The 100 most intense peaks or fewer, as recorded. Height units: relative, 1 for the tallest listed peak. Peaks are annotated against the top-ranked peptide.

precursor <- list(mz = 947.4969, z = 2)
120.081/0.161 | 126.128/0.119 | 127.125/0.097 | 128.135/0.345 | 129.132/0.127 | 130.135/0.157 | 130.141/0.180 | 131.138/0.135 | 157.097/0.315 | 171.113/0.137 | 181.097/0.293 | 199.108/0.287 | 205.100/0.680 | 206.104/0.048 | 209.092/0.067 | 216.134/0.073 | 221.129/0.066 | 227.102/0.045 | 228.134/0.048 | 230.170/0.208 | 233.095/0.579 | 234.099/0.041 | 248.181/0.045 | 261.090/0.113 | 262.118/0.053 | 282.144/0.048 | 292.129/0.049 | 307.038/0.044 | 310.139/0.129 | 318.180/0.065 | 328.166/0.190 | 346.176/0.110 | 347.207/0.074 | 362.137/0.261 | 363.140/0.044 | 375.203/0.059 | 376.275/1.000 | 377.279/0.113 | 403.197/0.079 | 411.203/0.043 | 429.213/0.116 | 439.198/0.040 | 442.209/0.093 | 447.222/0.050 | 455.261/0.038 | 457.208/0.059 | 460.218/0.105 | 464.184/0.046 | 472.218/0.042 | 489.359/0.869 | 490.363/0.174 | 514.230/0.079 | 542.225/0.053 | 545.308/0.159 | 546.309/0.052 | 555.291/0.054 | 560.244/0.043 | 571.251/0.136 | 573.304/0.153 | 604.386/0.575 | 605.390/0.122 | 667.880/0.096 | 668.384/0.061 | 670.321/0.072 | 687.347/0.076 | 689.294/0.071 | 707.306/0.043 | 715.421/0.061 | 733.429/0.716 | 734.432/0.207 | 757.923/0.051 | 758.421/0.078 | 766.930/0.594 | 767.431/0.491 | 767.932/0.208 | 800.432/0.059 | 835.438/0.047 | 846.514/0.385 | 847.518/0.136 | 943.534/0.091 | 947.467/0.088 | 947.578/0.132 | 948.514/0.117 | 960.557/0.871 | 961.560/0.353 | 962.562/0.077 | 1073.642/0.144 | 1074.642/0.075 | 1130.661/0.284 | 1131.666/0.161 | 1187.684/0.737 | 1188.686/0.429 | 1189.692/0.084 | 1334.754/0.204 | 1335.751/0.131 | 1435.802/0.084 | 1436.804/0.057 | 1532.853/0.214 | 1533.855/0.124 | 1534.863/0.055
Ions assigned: y(1) +K(tmt) = 376.275 | y(2) +I = 489.359 | y(3) +D = 604.386 | y(4) +E = 733.429 | y(5) +L = 846.514 | y(6) +N = 960.557 | y(7) +I = 1073.642 | y(8) +G = 1130.661 | y(9) +G = 1187.684 | y(10) +F = 1334.754 | y(10)(2+) = 667.880 | y(11) +T = 1435.802 | y(12) +P = 1532.853 | y(12)(2+) = 766.930 | b(2) +TM = 233.095 | b(3) +E = 362.137 | b(5) +PT = 560.244 | b(6) +F = 707.306 | y(4)-H2O = 715.421 | y(6)-NH3 = 943.534 | y(12)-H2O(2+) = 757.923 | y(12)-NH3(2+) = 758.421 | b(5)-H2O = 542.225 | b(6)-H2O = 689.294 | a(2) = 205.100 | int(GI) = 171.113 | int(PT-H2O) = 181.097 | int(PT) = 199.108 | int(EP-H2O) = 209.092 | int(EP) = 227.102 | int(IN) = 228.134 | int(ME) = 261.090 | int(FGG) = 262.118 | int(PTF-H2O) = 328.166 | int(PTF) = 346.176 | int(FGGI) = 375.203 | int(PTFG) = 403.197 | int(PTFGG) = 460.218 | int(PTFGGI) = 573.304 | immonium F = 120.081 | tag ion = 230.170 | tag reporter = 126.128 | tag reporter = 127.125 | tag reporter = 128.135 | tag reporter = 129.132 | tag reporter = 130.135 | tag reporter = 130.141 | tag reporter = 131.138 | a(2)+i = 206.104 | b(2)+i = 234.099 | b(3)+i = 363.140 | y(1)+i = 377.279 | y(2)+i = 490.363 | y(3)+i = 605.390 | y(10)(2+)+i = 668.384 | y(4)+i = 734.432 | y(12)(2+)+i = 767.431 | y(12)(2+)+2i = 767.932 | y(5)+i = 847.518 | y(6)+i = 961.560 | y(6)+2i = 962.562 | y(7)+i = 1074.642 | y(8)+i = 1131.666 | y(9)+i = 1188.686 | y(9)+2i = 1189.692 | y(10)+i = 1335.751 | y(11)+i = 1436.804 | y(12)+i = 1533.855 | y(12)+2i = 1534.863
Suggested sequence: TMEPTFGGINLEDIK(tmt) - 99%
Elemental formula: C81[13C]4H137N18[15N]O27S | Theoretical neutral mass: 1892.9757 Da | Mass error: +1.9 ppm | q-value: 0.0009 | From protein: Malate dehydrogenase (DQK91_21620, A0A6P1ZBZ7) | Species: Oceanidesulfovibrio marinus | Precursor neutral mass: 1892.979 Da | Order not fixed by the main ion series: T1-M2

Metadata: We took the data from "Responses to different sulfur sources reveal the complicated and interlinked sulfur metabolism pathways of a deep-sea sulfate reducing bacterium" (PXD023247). The sample was obtained from Oceanidesulfovibrio marinus. The sample: run type: fraction series; strain: CS1; material: cells. Digested with trypsin. MS/MS on Q Exactive Plus, fragmentation by HCD.